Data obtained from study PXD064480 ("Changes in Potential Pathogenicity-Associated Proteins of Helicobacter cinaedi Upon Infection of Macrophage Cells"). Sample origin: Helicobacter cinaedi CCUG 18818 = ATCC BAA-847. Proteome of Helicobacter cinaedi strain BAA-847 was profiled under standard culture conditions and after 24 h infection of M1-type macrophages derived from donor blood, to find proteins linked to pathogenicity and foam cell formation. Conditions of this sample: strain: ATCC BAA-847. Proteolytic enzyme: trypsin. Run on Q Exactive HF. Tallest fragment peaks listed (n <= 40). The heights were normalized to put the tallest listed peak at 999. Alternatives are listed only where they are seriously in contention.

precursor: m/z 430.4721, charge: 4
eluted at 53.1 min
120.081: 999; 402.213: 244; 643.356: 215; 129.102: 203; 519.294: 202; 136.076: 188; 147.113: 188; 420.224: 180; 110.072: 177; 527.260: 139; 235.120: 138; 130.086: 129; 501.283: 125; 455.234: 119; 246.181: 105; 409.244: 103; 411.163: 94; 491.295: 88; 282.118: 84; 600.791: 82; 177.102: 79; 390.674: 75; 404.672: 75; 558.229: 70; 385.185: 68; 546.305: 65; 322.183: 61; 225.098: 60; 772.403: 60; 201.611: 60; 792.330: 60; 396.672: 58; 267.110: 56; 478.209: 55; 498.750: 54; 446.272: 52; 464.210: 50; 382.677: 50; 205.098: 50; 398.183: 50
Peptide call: KGFSVFGSHEPHYVK
Probability correct: 0.99
Modified residues: none | Monoisotopic mass: 1717.8576 Da | Precursor error: +1.0 ppm | Share of listed intensity explained: 88% | Backbone bonds with an ion: 11 of 14 | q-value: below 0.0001 | Protein match: tRNA-specific 2-thiouridylase MnmA (mnmA, A0AAI8MPF5) | Position in protein: 237-251 | Observed mass: 1717.859 Da | Residues whose order the peaks leave open: K1-S4
Labelled peaks: 110.072 [Imm-H]; 120.081 [Imm-F]; 129.102 [y(1)-H2O]; 130.086 [y(1)-NH3]; 136.076 [Imm-Y]; 147.113 [y(1)]; 177.102 [GF-CO internal]; 201.611 [b(4)-H2O(2+)]; 205.098 [GF internal]; 225.098 [SH internal]; 235.120 [PH internal]; 246.181 [y(2)]; 267.110 [HE internal]; 282.118 [GSH internal]; 322.183 [y(5)(2+)]; 398.183 [PHY internal]; 402.213 [b(4)-H2O]; 409.244 [y(3)]; 411.163 [GSHE internal]; 420.224 [b(4)]; 455.234 [y(7)(2+)]; 491.295 [a(5)]; 498.750 [y(8)(2+)]; 501.283 [b(5)-H2O]; 519.294 [b(5)]; 527.260 [y(9)(2+)]; 546.305 [y(4)]; 600.791 [y(10)(2+)]; 643.356 [y(5)]; 772.403 [y(6)]